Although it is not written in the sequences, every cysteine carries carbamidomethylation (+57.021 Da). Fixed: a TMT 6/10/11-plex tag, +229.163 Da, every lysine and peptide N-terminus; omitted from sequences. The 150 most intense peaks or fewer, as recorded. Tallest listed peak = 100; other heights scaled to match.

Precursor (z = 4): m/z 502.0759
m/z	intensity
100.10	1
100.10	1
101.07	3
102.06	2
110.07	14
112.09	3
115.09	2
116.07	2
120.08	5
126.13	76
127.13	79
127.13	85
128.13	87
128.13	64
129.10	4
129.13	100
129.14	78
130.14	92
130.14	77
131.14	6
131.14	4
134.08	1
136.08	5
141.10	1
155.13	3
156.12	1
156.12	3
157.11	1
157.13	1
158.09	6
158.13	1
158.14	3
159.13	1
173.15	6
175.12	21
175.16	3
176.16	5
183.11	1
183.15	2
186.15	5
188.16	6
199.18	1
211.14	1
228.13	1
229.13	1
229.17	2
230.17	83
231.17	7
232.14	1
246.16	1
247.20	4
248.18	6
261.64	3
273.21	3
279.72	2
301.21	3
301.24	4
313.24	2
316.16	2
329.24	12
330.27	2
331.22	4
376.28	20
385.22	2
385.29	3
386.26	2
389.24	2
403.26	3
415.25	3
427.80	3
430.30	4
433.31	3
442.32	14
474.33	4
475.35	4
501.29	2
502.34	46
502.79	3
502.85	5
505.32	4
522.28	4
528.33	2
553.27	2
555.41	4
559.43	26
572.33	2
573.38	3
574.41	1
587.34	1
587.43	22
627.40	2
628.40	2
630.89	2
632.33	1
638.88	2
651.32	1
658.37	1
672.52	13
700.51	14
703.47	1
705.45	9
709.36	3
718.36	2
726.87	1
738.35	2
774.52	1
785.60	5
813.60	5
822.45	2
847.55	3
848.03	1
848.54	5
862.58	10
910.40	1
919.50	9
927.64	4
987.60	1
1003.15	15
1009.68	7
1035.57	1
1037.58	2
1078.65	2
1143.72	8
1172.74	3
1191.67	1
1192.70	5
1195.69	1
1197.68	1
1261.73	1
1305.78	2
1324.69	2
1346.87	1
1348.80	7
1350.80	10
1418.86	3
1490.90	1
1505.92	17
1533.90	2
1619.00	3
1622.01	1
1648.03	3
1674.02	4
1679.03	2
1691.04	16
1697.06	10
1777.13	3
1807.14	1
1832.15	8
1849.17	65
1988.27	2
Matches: {"KLINTDKEK": 0.99}
Calculated monoisotopic mass: 2004.2755 Da
Precursor mass error: -0.5 ppm
Protein: Protein transport protein Sec24C (SEC24C, P53992)
Organism: Homo sapiens
Peak annotations:
102.06 → imm(E)
126.13 → reporter ion
127.13 → reporter ion
127.13 → reporter ion
128.13 → reporter ion
128.13 → reporter ion
129.13 → reporter ion
129.14 → reporter ion
130.14 → reporter ion
130.14 → reporter ion
131.14 → reporter ion
131.14 → reporter ion
230.17 → intact tag
231.17 → intact tag+i
376.28 → y1
505.32 → y2
559.43 → a1
587.43 → b1
672.52 → a2
700.51 → b2
785.60 → a3
813.60 → b3
862.58 → y3
927.64 → b4
1003.15 → p(2+)
1078.65 → y5
1143.72 → b6
1192.70 → y6
1305.78 → y7
1418.86 → y8

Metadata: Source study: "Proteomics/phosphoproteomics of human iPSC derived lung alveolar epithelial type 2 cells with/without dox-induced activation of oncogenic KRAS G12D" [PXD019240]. In terms of species, the sample is from Homo sapiens. Sample details: strain: iPSC line with NKX2-1 GFP and SFTPC tdTomato reporters; material: iPSC-derived alveolar epithelial type 2 cells; genotype: doxycycline-inducible KRAS G12D in AAVS1; extract: whole proteome; tmt mix: doxycycline vs vehicle. The digest was prepared with trypsin. Instrument | Q Exactive HF-X. The software merged each recognised isotope cluster into one peak at charge 1.